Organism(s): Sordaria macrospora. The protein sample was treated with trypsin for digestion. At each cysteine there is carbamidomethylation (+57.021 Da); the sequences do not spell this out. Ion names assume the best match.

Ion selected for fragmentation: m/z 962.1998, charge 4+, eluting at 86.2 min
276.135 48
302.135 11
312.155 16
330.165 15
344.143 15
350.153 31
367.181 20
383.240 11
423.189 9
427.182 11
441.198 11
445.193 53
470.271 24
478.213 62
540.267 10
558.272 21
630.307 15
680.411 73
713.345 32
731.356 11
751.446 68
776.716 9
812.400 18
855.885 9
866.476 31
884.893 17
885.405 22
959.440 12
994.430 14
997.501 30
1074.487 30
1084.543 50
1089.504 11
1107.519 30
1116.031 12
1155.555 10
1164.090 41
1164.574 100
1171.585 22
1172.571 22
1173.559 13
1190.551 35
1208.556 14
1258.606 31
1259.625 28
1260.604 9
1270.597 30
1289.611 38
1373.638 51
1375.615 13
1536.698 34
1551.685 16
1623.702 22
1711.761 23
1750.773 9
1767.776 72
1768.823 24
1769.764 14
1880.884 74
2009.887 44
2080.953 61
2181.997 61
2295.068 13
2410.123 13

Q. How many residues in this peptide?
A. It contains 37 residues.

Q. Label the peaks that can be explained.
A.
| m/z | ion |
|---|---|
| 383.240 | y3 +HVK |
| 470.271 | y4 +S |
| 680.411 | y6 +PI |
| 751.446 | y7 +A |
| 866.476 | y8 +D |
| 997.501 | y9 +M |
| 1084.543 | y10 +S |
| 1171.585 | y11 +S |
| 1258.606 | y12 +S |
| 1373.638 | y13 +D |
| 1536.698 | y14 +Y |
| 1623.702 | y15 +S |
| 855.885 | y16^2+ +S |
| 1767.776 | y17 +G |
| 1880.884 | y18 +L |
| 2009.887 | y19 +E |
| 2080.953 | y20 +A |
| 2181.997 | y21 +T |
| 2295.068 | y22 +L |
| 2410.123 | y23 +D |
| 350.153 | b3 +MAF |
| 478.213 | b4 +Q |
| 994.430 | b10 |
| 1107.519 | b11 +L |
| 1208.556 | b12 +T |
| 1551.685 | b15 +VED |
| 1750.773 | y17-NH3 |
| 1089.504 | b11-H2O |
| 1190.551 | b12-H2O |
| 1289.611 | b13-H2O |
| 276.135 | internal-FQ |
| 302.135 | internal-TAE |
| 312.155 | internal-TVE-H2O |
| 330.165 | internal-TVE |
| 344.143 | internal-VED |
| 445.193 | internal-TVED |

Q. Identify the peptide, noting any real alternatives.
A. MAFQPSGSSTLTVEDLTAELGSSYDSSSMDAPISHVK
Confidence: very high